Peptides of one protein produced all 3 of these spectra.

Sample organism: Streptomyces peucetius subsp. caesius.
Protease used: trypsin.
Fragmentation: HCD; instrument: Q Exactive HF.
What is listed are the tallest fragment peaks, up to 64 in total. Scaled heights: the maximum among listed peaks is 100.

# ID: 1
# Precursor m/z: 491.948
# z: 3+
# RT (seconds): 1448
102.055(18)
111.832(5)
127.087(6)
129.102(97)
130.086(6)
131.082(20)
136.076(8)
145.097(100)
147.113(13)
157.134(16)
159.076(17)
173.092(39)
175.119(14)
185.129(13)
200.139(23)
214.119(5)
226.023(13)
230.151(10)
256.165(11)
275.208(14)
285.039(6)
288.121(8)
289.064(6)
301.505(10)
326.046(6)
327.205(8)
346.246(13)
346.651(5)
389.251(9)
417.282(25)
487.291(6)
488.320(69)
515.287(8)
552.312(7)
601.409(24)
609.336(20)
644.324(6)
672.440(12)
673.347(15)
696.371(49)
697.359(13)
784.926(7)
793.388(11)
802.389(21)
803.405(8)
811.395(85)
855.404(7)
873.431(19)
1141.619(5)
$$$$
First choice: SATKVDAEAIAAAKK
P(correct): 99%
Peaks accounted for: 129.10 y1-18; 488.32 y5; 417.28 y4; 601.41 y6; 802.39 b8; 131.08 a2; 873.43 b9; 102.06 immonium E; 159.08 b2; 673.35 b7; 275.21 y2; 147.11 y1; 346.25 y3; 672.44 y7; 256.17 internal-AIA; 327.21 internal-AIAA; 130.09 y1-17; 487.29 b5; 214.12 internal-AAA
Probably co-isolated: TADSGYLTR [z=2] - 173.09 b2; 175.12 y1; 288.12 b3; 389.25 y3; 552.31 y4; 609.34 y5; 696.37 y6; 811.40 y7

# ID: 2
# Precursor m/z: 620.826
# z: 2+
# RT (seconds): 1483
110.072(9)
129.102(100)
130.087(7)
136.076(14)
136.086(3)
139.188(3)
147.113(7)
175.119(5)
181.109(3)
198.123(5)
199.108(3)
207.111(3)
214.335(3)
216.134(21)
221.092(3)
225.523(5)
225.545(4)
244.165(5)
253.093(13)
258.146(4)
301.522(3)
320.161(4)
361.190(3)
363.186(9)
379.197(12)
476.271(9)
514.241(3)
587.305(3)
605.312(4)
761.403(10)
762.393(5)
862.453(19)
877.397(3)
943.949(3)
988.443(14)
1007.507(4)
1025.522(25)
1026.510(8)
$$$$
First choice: SKYTGVELSEK
P(correct): 99%
Peaks accounted for: 129.10 y1-18; 1025.52 y9; 216.13 b2; 862.45 y8; 136.08 immonium Y; 379.20 b3; 761.40 y7; 476.27 y4; 363.19 y3; 147.11 y1; 130.09 y1-17; 198.12 b2-18; 1007.51 y9-18; 605.31 y5; 258.15 y2-18; 587.31 y5-18; 361.19 b3-18; 199.11 b2-17

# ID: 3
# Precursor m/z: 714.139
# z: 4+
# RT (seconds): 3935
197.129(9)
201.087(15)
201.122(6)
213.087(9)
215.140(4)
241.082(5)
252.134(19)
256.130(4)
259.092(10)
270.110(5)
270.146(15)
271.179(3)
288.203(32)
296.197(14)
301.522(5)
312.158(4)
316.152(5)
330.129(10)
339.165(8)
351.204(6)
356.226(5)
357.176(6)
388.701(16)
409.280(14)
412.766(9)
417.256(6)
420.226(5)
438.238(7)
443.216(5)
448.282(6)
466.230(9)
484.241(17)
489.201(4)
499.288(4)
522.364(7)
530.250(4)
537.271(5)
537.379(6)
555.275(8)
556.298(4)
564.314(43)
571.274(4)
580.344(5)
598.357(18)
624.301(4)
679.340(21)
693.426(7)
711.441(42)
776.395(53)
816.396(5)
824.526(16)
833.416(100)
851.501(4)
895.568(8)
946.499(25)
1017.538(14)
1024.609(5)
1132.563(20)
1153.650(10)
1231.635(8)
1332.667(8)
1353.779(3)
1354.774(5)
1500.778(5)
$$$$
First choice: SSKPVVLIAEELSPATVDALGPDFEIR
P(correct): 99%
Peaks accounted for: 833.42 y7; 776.40 y6; 564.31 y4; 711.44 b7; 288.20 y2; 946.50 y8; 679.34 y5; 1132.56 y10; 252.13 internal-PAT-18; 598.36 b6; 484.24 internal-PATVD; 824.53 b8; 388.70 y6^2; 270.15 internal-PAT; 201.09 internal-AE; 296.20 internal-PVV; 1017.54 y9; 409.28 internal-PVVL; 330.13 internal-AEE; 1153.65 b11; 259.09 internal-EE; 412.77 b8^2; 213.09 internal-PD; 197.13 internal-PV; 1231.64 y11; 895.57 b9; 555.28 internal-PATVDA; 1332.67 y12; 522.36 internal-PVVLI; 693.43 b7-18; 357.18 internal-SPAT; 448.28 b9^2; 201.12 internal-LS; 580.34 b6-18; 241.08 internal-EE-18; 1024.61 b10; 816.40 y7-17; 1500.78 y14; 316.15 internal-TVD; 270.11 internal-GPD; 443.22 internal-IAEE; 356.23 b7^2; 256.13 internal-SPA; 489.20 internal-PDFE; 499.29 b5; 271.18 y2-17

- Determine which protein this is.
  D-3-phosphoglycerate dehydrogenase (serA, A0ABY6IC59).

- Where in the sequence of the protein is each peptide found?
  SSKPVVLIAEELSPATVDALGPDFEIR (2-28), SATKVDAEAIAAAKK (52-66), SKYTGVELSEK (133-143).

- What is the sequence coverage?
  53 of 530 amino acid residues (10%).